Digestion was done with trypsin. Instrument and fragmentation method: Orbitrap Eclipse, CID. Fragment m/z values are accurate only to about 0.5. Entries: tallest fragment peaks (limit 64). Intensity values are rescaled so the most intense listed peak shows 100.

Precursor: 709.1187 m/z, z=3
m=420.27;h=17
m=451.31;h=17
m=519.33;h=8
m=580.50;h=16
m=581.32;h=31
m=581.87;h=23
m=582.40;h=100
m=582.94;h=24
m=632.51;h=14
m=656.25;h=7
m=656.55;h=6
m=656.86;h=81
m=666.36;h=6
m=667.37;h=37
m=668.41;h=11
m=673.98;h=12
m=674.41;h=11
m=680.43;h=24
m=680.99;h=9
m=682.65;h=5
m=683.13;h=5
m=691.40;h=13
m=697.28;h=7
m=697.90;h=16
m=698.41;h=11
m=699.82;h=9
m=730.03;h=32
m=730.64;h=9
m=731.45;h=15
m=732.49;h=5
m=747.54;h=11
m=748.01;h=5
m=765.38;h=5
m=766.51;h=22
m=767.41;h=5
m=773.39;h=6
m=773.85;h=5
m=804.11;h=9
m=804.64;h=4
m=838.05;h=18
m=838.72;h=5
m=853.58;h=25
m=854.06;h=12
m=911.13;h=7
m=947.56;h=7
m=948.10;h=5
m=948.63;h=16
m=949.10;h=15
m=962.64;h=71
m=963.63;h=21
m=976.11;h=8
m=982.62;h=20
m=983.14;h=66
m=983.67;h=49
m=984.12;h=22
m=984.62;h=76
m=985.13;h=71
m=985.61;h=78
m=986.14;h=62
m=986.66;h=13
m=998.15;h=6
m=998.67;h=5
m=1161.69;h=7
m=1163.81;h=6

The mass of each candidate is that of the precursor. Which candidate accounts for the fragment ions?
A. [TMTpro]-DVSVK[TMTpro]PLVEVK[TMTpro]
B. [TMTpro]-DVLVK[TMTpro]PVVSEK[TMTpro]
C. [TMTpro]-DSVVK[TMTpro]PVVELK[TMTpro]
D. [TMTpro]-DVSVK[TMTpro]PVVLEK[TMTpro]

Answer: B
b and y ions matched in the spectrum: 7 for A, 19 for B, 5 for C and 9 for D.

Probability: 0.99
Fragment assignments: b5 2+ = 582.40 | y6 = 962.64 | y3 = 667.37 | b8 2+ = 730.03 | y10 2+ = 853.58 | b7 2+ = 680.43 | y4 = 766.51 | y6 isotope = 963.63 | b10 2+ = 838.05 | b1 = 420.27 | y1 = 451.31 | y7 2+ = 697.90 | y2 = 580.50 | b4 = 731.45 | b3 = 632.51 | y3 isotope = 668.41 | y8 2+ = 747.54 | y9 2+ = 804.11 | b2 = 519.33 | b5 = 1163.81 | b4 isotope = 732.49 | y4 isotope = 767.41